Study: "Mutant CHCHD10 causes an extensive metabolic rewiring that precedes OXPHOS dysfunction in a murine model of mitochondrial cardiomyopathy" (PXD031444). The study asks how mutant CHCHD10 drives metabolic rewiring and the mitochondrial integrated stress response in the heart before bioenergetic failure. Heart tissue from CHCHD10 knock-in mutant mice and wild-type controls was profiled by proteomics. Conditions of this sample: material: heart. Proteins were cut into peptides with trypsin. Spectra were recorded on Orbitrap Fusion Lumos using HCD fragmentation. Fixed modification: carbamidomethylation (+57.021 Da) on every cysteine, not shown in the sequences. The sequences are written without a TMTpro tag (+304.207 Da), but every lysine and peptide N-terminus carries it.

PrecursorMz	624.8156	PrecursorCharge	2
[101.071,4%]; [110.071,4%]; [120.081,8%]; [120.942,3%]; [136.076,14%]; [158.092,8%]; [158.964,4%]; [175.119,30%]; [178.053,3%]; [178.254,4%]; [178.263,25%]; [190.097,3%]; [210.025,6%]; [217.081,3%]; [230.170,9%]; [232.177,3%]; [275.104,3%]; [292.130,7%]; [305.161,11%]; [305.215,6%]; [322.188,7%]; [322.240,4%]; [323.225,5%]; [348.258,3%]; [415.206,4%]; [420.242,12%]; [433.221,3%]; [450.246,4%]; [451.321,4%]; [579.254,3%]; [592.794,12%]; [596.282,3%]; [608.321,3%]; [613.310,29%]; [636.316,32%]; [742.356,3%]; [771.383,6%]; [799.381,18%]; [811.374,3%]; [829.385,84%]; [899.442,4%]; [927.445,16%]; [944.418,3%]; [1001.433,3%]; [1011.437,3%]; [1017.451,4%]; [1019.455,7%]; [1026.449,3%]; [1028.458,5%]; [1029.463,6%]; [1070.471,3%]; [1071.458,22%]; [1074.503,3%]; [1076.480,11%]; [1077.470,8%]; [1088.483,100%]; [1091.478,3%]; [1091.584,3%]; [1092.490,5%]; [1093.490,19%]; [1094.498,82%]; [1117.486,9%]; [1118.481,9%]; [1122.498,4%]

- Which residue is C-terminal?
  R, that is, arginine.

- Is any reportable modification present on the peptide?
  None.

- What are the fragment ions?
  Imm-Q at 101.071, Imm-F at 120.081, Imm-Y at 136.076, y1-NH3 at 158.092, y1 at 175.119, y2-NH3 at 305.161, intact tag at 305.215, y2 at 322.188, b1 at 420.242, y3-NH3 at 433.221, y3 at 450.246, y4-NH3 at 596.282, a3 at 608.321, y4 at 613.310, b3 at 636.316, y5 at 742.356, a4 at 771.383, b4 at 799.381, y6-H2O at 811.374, y6 at 829.385, a5 at 899.442, b5 at 927.445, b6 at 1074.503

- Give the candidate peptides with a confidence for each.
  DSEYQFR
Posterior probability: 0.99

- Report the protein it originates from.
  Titin (Ttn, A2ASS6), residues 29513 to 29519.

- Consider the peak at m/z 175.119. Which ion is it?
  That peak, m/z 175.119, is y1: the last residue (R), charge 1+.

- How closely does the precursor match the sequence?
  Theoretical m/z = 624.8126, thus error = +4.8 ppm.

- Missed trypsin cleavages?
  No site was missed.